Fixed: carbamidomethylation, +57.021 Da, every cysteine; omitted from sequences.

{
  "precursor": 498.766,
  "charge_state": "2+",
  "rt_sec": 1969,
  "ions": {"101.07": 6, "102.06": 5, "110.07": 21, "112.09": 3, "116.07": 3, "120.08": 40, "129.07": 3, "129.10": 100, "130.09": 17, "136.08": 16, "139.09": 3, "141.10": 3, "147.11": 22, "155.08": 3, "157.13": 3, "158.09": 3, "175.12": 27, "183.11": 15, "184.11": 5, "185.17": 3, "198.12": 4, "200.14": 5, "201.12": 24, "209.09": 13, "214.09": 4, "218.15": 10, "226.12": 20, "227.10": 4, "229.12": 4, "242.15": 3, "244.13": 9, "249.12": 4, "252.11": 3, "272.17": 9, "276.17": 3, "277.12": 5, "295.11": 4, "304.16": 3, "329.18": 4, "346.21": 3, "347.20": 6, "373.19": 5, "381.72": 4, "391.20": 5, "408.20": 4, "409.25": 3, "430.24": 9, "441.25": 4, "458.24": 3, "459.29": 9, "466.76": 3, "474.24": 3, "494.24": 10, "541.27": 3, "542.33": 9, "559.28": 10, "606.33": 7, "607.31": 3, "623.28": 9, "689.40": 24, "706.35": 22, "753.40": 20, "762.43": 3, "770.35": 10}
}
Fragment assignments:
147.11 → y_1 +K
218.15 → y_2 +A
346.21 → y_3 +Q
459.29 → y_4 +L
606.33 → y_5 +M[Oxidation]
753.40 → y_6 +F
441.25 → y_7^2+ +K
244.13 → b_2 +DK
391.20 → b_3 +F
129.10 → y_1-18
130.09 → y_1-17
200.14 → y_2-18
201.12 → y_2-17
329.18 → y_3-17
542.33 → y_5-64
689.40 → y_6-64
409.25 → y_7-64^2+
226.12 → b_2-18
227.10 → b_2-17
373.19 → b_3-18
474.24 → b_4-64
466.76 → precursor-64^2+
408.20 → internal FM[Oxidation]L
101.07 → imm(Q)
120.08 → imm(F)
Top hit: DKFM[Oxidation]LQAK
Reliability: 99%
Alternatives: none
Modified residues: oxidation on M4; Explained intensity: 58%; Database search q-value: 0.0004; Source protein: Golgin subfamily A member 3 (GOLGA3, Q08378); Location: 1345-1352; Organism: Homo sapiens; Residues the ladder does not order: none
Probably mixed in: EVFEM[Oxidation]ATR, charge 2, m/z 499.74; its peaks: y_1 175.12, b_2 229.12, y_2 276.17, y_3 347.20, y_4 494.24, y_5 623.28, y_6 770.35

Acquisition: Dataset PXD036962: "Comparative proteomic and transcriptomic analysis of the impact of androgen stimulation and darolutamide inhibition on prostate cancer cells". organism=Homo sapiens. Experimental condition: strain: VCaP; material: prostate cancer cell line. Protein digestion was performed with trypsin. Mass spectrometer Q Exactive Plus, fragmentation HCD.